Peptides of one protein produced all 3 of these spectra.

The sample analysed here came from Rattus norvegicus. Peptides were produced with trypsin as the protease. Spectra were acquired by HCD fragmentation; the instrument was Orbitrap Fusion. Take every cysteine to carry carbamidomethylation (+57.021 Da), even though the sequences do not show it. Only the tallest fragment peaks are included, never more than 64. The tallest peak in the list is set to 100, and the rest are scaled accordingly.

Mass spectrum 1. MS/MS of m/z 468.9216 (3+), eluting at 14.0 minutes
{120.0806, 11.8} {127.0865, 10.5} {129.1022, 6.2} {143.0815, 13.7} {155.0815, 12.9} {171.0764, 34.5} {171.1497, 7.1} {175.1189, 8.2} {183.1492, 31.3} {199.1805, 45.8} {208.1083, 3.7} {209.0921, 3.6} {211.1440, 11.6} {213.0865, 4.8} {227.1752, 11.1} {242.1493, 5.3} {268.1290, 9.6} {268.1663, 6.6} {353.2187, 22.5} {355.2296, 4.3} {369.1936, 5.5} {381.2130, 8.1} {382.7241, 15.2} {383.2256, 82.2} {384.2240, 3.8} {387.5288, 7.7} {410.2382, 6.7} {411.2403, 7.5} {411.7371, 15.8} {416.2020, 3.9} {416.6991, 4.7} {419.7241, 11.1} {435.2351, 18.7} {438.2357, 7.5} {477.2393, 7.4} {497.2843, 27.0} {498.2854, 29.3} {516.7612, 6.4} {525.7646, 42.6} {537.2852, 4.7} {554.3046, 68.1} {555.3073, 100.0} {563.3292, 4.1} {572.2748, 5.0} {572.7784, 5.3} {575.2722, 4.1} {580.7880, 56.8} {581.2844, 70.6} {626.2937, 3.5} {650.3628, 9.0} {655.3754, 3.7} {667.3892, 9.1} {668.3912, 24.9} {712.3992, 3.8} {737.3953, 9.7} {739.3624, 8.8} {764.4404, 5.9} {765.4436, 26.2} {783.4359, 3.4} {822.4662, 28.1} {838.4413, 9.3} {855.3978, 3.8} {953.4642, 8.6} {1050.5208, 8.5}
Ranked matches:
1) LIQPDTSSKPYR (99%)
Fragment ions:
175.1189 → y1+
199.1805 → a2+
227.1752 → b2+
355.2296 → b3+
419.7241 → y7++
435.2351 → y3+
477.2393 → y8++
516.7612 → y9-H2O++
525.7646 → y9++
563.3292 → y4+
580.7880 → y10-H2O++
581.2844 → y10-NH3++
650.3628 → y5+
737.3953 → y6+
838.4413 → y7+
953.4642 → y8+
1050.5208 → y9+

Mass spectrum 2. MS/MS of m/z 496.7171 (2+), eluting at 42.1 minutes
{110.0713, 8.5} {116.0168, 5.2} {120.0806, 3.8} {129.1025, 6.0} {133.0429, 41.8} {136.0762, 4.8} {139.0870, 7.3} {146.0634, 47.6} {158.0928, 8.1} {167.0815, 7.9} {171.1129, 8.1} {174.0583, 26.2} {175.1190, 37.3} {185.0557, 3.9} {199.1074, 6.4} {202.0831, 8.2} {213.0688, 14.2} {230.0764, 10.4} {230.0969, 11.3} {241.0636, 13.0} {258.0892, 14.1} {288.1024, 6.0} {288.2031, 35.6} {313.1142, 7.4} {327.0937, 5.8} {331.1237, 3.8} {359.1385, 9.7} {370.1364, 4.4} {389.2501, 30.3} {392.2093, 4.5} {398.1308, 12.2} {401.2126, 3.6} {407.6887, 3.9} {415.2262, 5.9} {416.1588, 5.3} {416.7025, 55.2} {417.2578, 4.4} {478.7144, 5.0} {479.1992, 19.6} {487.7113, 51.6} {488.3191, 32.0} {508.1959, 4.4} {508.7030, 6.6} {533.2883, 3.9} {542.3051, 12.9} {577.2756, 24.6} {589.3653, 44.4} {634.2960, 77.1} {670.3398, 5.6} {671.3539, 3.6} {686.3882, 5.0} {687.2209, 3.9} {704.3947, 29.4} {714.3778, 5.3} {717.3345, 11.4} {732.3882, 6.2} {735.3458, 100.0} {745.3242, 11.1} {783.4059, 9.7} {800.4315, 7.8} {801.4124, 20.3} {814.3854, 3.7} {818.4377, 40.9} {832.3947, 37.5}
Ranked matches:
1) CPTGCELR (99%)
Fragment ions:
133.0429 → a1+
158.0928 → y1-NH3+
171.1129 → internal PT-CO
175.1190 → y1+
199.1074 → internal PT
230.0969 → a2+
258.0892 → b2+
288.2031 → y2+
359.1385 → b3+
416.1588 → b4+
416.7025 → y7++
487.7113 → precursor-H2O++
577.2756 → y4+
634.2960 → y5+
687.2209 → b6-H2O+
717.3345 → y6-H2O+
735.3458 → y6+
814.3854 → y7-H2O+
832.3947 → y7+

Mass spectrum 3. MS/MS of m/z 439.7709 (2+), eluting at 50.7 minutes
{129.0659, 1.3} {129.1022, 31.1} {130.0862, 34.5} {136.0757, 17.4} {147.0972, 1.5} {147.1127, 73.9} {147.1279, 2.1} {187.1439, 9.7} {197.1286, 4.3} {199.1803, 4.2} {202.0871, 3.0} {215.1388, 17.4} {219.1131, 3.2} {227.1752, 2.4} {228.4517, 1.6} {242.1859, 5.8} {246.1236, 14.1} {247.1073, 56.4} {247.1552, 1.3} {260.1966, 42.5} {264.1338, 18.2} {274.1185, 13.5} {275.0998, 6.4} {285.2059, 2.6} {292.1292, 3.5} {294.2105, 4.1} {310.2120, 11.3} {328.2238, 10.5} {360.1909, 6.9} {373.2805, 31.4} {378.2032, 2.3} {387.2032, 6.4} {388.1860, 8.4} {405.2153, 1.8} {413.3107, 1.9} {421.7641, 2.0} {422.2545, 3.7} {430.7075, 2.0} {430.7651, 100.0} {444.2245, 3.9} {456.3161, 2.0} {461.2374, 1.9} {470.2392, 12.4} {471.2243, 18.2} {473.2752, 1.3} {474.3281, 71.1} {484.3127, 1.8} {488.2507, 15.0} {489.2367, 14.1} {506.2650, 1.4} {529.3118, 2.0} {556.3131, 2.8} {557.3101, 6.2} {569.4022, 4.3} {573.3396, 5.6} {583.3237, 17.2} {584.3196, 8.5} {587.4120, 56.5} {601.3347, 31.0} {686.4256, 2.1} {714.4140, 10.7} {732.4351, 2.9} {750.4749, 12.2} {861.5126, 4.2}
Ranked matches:
1) QYLTLLK (99%)
Fragment ions:
129.1022 → y1-H2O+
130.0862 → y1-NH3+
136.0757 → Y immonium
147.1127 → y1+
187.1439 → internal LT-CO
197.1286 → internal LT-H2O
199.1803 → internal LL-CO
215.1388 → internal LT
227.1752 → internal LL
242.1859 → y2-H2O+
260.1966 → y2+
264.1338 → a2+
274.1185 → b2-H2O+
275.0998 → b2-NH3+
285.2059 → y5-H2O++
292.1292 → b2+
294.2105 → y5++
310.2120 → internal LTL-H2O
328.2238 → internal LTL
360.1909 → internal YLT-H2O
373.2805 → y3+
378.2032 → internal YLT
387.2032 → b3-H2O+
388.1860 → b3-NH3+
405.2153 → b3+
430.7651 → precursor-H2O++
456.3161 → y4-H2O+
474.3281 → y4+
488.2507 → b4-H2O+
489.2367 → b4-NH3+
506.2650 → b4+
569.4022 → y5-H2O+
587.4120 → y5+
601.3347 → b5-H2O+
714.4140 → b6-H2O+
732.4351 → b6+
750.4749 → y6+

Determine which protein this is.
Fibrinogen beta chain (Fgb, P14480).

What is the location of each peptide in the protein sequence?
CPTGCELR (94-101), QYLTLLK (134-140), LIQPDTSSKPYR (244-255).

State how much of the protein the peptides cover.
Of the 479 residues in the protein, the peptides cover 27, or 6%.